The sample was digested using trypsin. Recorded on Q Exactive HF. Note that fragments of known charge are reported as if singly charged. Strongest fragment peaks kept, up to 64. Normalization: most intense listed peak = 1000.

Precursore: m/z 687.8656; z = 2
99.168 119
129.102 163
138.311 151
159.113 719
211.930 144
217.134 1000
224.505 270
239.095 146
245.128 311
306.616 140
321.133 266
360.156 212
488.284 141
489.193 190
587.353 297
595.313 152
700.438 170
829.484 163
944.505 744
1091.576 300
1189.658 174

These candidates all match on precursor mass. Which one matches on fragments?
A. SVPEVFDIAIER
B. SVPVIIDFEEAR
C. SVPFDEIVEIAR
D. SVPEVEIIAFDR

C
The b and y ions that match come to 2 for A, 1 for B, 6 for C and 1 for D.

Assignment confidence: 99%
Annotated peaks: y4 = 488.28 | y5 = 587.35 | y6 = 700.44 | y7 = 829.48 | y8 = 944.51 | y9 = 1091.58 | a2 = 159.11 | int PF-CO = 217.13 | int PF = 245.13 | int PFD = 360.16